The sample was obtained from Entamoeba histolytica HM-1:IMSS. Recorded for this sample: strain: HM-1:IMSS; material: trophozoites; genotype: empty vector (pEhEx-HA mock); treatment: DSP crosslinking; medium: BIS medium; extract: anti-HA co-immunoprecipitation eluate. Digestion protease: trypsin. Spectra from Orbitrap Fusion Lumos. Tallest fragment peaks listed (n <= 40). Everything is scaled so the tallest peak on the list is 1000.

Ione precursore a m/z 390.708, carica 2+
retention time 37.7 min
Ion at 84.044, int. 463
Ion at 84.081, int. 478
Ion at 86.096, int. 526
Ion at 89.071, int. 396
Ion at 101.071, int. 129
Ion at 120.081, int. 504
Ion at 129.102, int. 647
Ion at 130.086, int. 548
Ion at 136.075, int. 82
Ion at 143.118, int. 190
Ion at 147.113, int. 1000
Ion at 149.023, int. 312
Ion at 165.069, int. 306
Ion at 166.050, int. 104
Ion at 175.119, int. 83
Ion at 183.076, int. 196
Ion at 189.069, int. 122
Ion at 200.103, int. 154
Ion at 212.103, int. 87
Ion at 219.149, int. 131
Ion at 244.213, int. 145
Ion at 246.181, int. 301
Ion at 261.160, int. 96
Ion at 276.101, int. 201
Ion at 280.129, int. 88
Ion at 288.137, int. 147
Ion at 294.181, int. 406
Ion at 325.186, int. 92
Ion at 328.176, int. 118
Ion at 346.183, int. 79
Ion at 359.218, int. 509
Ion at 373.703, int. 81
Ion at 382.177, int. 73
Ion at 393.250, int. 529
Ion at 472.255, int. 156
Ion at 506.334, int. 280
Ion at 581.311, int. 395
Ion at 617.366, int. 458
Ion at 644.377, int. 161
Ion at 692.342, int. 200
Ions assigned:
ion	m/z
y1 +K	147.113
y2 +F	294.181
y3 +V	393.250
y5 +GM	581.311
b2 +AQ	200.103
y1-H2O	129.102
y1-NH3	130.086
y6-NH3	692.342
b2-NH3	183.076
internal-GMV	288.137
Q-NH3 immonium	84.044
K-NH3 immonium	84.081
Q immonium	101.071
F immonium	120.081
Best match: AQGMVFK
Chance of being right: 0.99
Runners-up: n/a
Modified residues: none
Theoretical neutral mass: 779.4000 Da
Bond coverage: 4 of 6
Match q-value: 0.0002
From protein: 40S ribosomal protein S3 (EHI_146340, C4LT02)
Position in protein: 161-167
Species: Entamoeba histolytica
Observed mass: 779.401 Da